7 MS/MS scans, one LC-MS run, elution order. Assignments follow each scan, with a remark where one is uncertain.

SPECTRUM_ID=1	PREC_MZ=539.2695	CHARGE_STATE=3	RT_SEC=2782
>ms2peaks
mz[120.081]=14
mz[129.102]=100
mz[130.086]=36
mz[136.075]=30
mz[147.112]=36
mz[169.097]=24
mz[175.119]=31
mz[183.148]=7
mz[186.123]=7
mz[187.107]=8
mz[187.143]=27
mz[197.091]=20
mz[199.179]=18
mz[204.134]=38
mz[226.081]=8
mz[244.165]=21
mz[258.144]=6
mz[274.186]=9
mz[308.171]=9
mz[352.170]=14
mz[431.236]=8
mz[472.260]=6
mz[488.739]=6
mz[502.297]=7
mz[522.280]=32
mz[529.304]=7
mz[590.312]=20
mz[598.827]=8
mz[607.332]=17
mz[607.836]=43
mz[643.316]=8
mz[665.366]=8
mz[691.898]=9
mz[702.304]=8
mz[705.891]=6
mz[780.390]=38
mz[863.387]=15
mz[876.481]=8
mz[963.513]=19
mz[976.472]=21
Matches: unidentified
Neutral mass: 1614.787 Da

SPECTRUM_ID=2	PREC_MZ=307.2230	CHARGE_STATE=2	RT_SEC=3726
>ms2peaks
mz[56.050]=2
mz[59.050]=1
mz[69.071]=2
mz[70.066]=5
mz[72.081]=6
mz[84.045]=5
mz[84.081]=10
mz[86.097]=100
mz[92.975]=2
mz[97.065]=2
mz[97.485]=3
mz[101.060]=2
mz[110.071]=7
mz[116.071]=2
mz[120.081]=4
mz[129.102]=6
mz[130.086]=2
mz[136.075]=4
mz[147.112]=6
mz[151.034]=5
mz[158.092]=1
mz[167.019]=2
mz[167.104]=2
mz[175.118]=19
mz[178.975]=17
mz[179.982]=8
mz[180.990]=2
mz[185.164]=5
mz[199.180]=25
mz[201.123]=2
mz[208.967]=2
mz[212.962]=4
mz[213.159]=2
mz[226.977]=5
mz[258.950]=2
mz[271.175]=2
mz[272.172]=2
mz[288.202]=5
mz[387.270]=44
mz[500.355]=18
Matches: unidentified
Neutral mass: 612.431 Da

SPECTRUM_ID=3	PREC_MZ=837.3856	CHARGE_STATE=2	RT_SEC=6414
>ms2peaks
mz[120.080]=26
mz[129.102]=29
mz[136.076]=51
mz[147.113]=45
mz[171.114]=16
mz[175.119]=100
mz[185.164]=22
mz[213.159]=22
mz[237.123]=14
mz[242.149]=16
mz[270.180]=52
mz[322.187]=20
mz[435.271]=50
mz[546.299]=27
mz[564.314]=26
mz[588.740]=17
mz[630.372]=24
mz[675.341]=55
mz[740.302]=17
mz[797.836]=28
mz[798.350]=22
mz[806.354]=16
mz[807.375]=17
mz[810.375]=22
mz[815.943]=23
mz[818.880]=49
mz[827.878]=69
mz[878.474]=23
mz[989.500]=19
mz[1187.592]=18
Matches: no confident match
Neutral mass: 1672.757 Da

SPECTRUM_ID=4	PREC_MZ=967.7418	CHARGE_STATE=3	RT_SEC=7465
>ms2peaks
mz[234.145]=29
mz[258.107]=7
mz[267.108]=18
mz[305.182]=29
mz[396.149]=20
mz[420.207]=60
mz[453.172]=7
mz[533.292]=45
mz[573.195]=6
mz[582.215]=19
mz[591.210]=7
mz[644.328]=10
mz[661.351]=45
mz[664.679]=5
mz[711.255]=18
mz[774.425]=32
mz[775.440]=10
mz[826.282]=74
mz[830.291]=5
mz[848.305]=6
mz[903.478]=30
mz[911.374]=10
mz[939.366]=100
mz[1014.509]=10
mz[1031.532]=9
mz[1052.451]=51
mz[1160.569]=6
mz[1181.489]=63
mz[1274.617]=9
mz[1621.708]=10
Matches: not identified
Neutral mass: 2900.204 Da

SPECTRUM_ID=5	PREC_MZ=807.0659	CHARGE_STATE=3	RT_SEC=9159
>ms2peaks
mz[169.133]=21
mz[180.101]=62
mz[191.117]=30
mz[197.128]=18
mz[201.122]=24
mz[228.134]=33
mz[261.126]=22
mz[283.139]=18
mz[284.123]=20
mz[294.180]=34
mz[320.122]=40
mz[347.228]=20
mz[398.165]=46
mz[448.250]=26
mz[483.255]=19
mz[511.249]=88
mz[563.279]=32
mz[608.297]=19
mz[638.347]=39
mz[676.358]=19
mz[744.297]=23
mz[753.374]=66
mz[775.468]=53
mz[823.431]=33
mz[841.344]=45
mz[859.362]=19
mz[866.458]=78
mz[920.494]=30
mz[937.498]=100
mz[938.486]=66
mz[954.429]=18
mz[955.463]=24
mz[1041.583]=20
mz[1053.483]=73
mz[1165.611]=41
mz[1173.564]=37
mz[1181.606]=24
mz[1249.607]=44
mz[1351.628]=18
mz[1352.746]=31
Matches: none found
Neutral mass: 2418.176 Da

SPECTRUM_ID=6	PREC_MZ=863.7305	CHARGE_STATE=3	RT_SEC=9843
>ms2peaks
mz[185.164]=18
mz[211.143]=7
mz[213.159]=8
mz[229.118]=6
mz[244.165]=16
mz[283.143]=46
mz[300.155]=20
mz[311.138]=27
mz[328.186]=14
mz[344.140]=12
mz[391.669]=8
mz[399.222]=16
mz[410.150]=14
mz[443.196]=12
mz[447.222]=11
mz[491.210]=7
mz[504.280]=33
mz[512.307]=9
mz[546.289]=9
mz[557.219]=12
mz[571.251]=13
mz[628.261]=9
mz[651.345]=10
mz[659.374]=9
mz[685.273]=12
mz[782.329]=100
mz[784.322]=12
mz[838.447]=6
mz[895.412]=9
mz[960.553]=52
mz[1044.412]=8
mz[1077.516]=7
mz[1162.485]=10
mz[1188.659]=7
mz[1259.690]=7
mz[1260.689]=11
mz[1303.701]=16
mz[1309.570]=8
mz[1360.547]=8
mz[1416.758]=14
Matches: none found
Neutral mass: 2588.170 Da

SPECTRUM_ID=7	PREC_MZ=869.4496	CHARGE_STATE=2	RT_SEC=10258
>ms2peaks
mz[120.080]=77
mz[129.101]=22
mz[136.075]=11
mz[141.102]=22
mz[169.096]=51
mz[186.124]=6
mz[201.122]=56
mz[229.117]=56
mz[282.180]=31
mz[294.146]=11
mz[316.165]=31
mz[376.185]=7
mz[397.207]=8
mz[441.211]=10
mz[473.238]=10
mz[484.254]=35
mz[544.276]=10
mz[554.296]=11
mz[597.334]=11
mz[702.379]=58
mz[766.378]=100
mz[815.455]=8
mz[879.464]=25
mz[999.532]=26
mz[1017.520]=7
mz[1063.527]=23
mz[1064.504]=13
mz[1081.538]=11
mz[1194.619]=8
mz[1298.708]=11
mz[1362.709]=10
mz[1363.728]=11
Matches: not identified
Neutral mass: 1736.885 Da

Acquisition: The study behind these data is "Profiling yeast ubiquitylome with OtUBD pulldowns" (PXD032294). The biological source of the sample is Saccharomyces cerevisiae. Experimental condition: material: whole cell lysate, affinity pulldown eluate; medium: YPD; time: mid-exponential phase. For digestion, trypsin was used. Mass spectrometer: Q Exactive.